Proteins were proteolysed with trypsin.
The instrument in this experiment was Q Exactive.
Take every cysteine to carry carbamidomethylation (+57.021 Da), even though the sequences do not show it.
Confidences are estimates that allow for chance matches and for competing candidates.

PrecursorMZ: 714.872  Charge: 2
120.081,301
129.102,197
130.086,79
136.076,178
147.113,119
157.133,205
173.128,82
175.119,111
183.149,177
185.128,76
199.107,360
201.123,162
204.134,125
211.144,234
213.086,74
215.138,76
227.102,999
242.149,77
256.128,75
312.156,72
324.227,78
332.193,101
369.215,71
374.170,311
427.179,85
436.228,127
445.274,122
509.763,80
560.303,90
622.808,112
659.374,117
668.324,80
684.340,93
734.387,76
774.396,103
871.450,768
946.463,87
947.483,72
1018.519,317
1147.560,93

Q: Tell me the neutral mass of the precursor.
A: 1427.729 Da, the result of (m/z minus 1.00728) times 2.

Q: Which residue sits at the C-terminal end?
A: It is lysine (K).

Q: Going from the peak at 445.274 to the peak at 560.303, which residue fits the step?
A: The residue mass of aspartate (D) is 115.027, which matches the gap of 115.029.

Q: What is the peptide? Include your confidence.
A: ALPEFPDVDLQGK (99%)

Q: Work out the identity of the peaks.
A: 120.08 imm(F), 129.10 y1-H2O, 130.09 y1-NH3, 147.11 y1, 157.13 a2, 183.15 internal LP-CO, 185.13 b2, 199.11 internal PE-CO, 204.13 y2, 211.14 internal LP, 213.09 internal PD, 227.10 internal PE, 242.15 internal LQ, 312.16 internal PDV, 332.19 y3, 374.17 internal PEF, 427.18 internal PDVD, 436.23 y8++, 445.27 y4, 509.76 y9++, 560.30 y5, 622.81 y11++, 659.37 y6, 668.32 internal PDVDLQ, 774.40 y7, 871.45 y8, 1018.52 y9, 1147.56 y10

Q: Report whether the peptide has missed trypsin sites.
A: No missed sites.